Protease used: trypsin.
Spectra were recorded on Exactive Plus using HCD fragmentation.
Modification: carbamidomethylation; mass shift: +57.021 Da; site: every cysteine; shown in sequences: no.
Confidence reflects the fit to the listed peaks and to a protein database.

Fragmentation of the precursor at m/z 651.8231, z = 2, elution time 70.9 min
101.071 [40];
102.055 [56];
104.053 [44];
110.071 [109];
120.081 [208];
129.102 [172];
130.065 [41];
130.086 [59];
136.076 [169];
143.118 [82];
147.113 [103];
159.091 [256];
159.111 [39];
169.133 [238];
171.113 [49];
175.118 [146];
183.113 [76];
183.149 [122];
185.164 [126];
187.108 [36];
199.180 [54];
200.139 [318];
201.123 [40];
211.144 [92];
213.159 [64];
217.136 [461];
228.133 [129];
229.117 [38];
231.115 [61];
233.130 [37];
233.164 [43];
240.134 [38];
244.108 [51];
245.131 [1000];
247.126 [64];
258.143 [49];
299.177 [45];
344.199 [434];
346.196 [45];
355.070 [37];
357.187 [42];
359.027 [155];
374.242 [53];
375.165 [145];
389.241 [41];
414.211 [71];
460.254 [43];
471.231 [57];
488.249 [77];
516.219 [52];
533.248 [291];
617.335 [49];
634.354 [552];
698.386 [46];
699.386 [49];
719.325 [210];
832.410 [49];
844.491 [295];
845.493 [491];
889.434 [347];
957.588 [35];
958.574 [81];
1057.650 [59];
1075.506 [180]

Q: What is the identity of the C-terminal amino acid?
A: Arginine [R].

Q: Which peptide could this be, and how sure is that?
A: NLWGLWPTCR
Conf.: very strong, 99%

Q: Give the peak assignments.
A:
159.091 immonium W
175.118 y1+
200.139 a2+
228.133 b2+
414.211 b3+
471.231 b4+
516.219 y4-NH3+
533.248 y4+
719.325 y5+
832.410 y6+
889.434 y7+
1075.506 y8+

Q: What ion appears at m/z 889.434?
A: m/z 889.434: y7+, the last 7 residues (GLWPTCR), charge 1+.

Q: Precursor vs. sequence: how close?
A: Theoretical m/z 651.8242; mass error -1.7 ppm.

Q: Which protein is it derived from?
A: DUF2229 domain-containing protein (Moth_1151, Q2RJC4), residues 119 to 128; the same sequence is also encoded elsewhere (other genes: 2).